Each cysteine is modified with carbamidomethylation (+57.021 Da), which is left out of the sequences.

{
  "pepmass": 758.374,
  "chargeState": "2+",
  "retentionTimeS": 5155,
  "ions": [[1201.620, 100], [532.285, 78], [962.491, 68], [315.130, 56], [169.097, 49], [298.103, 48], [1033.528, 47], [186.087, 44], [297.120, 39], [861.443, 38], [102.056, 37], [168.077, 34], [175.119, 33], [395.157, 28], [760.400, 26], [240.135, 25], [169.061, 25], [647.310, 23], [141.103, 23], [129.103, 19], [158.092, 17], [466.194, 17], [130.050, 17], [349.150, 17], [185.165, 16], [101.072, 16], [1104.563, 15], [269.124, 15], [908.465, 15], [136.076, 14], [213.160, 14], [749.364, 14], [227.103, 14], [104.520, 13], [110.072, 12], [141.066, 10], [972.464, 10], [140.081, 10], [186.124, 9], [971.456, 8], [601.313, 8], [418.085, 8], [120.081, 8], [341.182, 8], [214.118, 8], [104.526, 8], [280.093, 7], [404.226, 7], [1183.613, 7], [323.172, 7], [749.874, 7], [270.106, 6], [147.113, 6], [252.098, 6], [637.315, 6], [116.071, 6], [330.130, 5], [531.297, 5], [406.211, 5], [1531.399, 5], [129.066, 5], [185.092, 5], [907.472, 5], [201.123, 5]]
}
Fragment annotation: a1 = 101.072; immonium E = 102.056; internal-GA = 129.066; internal-PA-CO = 141.103; a2 = 158.092; b2-H2O = 168.077; b2-NH3 = 169.061; internal-PA = 169.097; y1 = 175.119; b2 = 186.087; internal-EP = 227.103; internal-PAA = 240.135; b3-H2O = 297.120; b3-NH3 = 298.103; b3 = 315.130; internal-PAAT = 341.182; b4-NH3 = 395.157; y4 = 404.226; b5-NH3 = 466.194; y6 = 532.285; y13 2+ = 601.313; y7 = 647.310; prec-H2O 2+ = 749.364; y8 = 760.400; y9 = 861.443; y10 = 962.491; y11 = 1033.528; y12 = 1104.563; y13-H2O = 1183.613; y13 = 1201.620
Call: QGEPAATTLDGATGAR
Probability correct: 0.99
Formula: C61H102N20O25
Calculated mass: 1514.7325 Da
Matched intensity: 75%
Bond coverage: 11 of 15
Taxon: Bordetella bronchiseptica
Stretches of unproven order: Q1-G2, G11-A12, T13-A15

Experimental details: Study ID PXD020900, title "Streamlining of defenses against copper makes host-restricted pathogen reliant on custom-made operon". The sample is from Bordetella bronchiseptica. The sample: material: cells; medium: Stainer-Scholte medium. Proteins were cut into peptides with trypsin. Data acquired on Q Exactive.